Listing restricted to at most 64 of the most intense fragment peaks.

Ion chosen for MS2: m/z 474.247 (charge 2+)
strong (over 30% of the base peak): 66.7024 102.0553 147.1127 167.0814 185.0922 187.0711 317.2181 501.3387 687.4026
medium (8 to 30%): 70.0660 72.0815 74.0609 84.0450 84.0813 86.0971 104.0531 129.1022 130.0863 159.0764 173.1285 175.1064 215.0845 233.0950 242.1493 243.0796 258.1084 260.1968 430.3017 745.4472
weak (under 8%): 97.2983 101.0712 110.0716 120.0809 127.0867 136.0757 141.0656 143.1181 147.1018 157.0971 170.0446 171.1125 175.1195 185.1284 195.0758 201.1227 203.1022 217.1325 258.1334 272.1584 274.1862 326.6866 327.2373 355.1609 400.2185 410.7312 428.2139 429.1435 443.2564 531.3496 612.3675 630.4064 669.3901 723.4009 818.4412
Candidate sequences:
* EMGEALGLK, probability 0.99
Molecular formula: C40H70N10O14S
Annotation: [(687.4026, "y(7)"), (187.0711, "int GE"), (501.3387, "y(5)"), (317.2181, "y(3)"), (147.1127, "y(1)"), (102.0553, "a(1)"), (130.0863, "y(1)-NH3"), (86.0971, "L/I immonium"), (233.0950, "a(2)"), (129.1022, "y(1)-H2O"), (258.1084, "int GEA"), (430.3017, "y(4)"), (243.0796, "b(2)-H2O"), (84.0450, "E-H2O immonium"), (104.0531, "M immonium"), (159.0764, "int GE-CO"), (260.1968, "y(2)"), (84.0813, "K-NH3 immonium"), (242.1493, "int ALG"), (429.1435, "b(4)-H2O"), (669.3901, "y(7)-H2O"), (818.4412, "y(8)"), (612.3675, "y(6)-H2O"), (171.1125, "int LG"), (185.1284, "int AL"), (143.1181, "int LG-CO")]

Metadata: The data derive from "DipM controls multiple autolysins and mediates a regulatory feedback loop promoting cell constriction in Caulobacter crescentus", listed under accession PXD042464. Biological source: Caulobacter vibrioides. Experimental condition: strain: NA1000 derivative; material: cells; extract: anti-FLAG co-immunoprecipitation after formaldehyde crosslinking. The peptides come from proteins digested with trypsin. Peptides were fragmented with HCD and the spectra were recorded on Q Exactive Plus.